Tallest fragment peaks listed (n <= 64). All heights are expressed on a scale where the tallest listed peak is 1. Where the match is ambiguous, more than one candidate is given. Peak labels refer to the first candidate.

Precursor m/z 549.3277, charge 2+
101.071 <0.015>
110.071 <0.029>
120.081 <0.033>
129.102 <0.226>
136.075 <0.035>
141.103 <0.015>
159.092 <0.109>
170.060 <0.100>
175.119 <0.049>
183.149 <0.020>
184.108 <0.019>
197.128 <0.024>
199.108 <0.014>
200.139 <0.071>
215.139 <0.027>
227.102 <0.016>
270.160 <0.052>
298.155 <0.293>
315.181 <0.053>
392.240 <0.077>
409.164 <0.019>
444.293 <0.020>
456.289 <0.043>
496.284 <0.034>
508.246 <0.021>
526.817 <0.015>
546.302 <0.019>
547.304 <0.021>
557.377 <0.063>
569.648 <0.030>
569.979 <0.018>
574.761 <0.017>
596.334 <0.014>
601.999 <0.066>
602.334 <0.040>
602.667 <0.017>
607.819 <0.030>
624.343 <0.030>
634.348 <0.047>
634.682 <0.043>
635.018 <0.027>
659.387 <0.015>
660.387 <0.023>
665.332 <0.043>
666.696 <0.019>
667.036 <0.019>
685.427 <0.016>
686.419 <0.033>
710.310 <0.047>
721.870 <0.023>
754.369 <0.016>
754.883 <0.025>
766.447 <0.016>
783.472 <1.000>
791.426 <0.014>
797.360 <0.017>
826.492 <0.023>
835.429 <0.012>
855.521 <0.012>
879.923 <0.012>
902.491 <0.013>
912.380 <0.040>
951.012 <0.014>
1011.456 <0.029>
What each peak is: {"159.092": "imm W", "175.119": "y1", "199.108": "internal-PE-CO", "227.102": "internal-PE", "298.155": "b2-NH3", "315.181": "b2", "392.240": "y7²⁺", "444.293": "y4", "456.289": "y8²⁺", "557.377": "y5", "686.419": "y6", "766.447": "y7-NH3", "783.472": "y7"}
Match: WKPELGVIR
Match confidence: 99%
Elemental formula: C52H84N14O12
Precursor error: +1.4 ppm
Matched intensity: 53%
Cleavages seen: 6 of 8
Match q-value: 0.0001
From protein: Glucan endo-1,3-beta-D-glucosidase (Amuc_0724, B2UQ26)
Organism: Akkermansia muciniphila
Neutral mass: 1096.641 Da
Residues whose order the peaks leave open: G6-I8

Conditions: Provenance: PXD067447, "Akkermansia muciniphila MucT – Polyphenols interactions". Sample origin: Akkermansia muciniphila ATCC BAA-835. Digest: trypsin. Data were collected with HCD fragmentation on Orbitrap Exploris 480.